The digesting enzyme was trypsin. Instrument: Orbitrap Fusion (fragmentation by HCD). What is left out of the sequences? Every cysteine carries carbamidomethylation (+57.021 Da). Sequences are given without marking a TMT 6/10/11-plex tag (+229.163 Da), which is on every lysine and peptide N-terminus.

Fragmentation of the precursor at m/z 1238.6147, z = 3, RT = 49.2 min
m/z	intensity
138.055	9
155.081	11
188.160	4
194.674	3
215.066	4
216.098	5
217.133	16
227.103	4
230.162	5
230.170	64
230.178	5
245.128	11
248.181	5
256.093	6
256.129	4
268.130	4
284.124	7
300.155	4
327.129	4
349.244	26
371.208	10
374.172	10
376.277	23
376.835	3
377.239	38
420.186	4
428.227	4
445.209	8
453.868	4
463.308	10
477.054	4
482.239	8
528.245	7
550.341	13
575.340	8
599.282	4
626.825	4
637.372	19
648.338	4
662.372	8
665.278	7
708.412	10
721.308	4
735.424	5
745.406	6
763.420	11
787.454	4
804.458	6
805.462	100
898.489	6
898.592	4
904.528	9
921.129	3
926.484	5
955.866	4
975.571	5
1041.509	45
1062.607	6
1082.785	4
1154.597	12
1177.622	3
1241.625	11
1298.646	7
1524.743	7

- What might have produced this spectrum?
  FPTSTYDLSGPEGPGPFEASQAADSAVPASSSK 99%

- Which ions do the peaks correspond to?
  155.081  int. GP
216.098  int. SQ
217.133  int. PF-CO
227.103  int. PE
230.170  tag ion
245.128  int. PF
256.129  int. PAS
284.124  int. GPE
349.244  a1
374.172  int. PFE
376.277  y1
377.239  b1
445.209  int. PFEA
463.308  y2
528.245  int. PGPFE
550.341  y3
575.340  b3
599.282  int. PGPFEA
637.372  y4
662.372  b4
665.278  int. PTSTYD
708.412  y5
735.424  a5
745.406  b5-H2O
763.420  b5
787.454  y6-H2O
805.462  y6
898.489  a6
904.528  y7
926.484  b6
975.571  y8
1041.509  b7
1062.607  y9
1154.597  b8
1177.622  y10
1241.625  b9
1298.646  b10
1524.743  b12

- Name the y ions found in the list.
  y1, y2, y3, y4, y5, y6, y7, y8, y9 and y10.

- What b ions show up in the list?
  b1, b3, b4, b5, b6, b7, b8, b9, b10 and b12.

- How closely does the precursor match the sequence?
  The calculated m/z is 1238.6123, so the error is +2.0 ppm.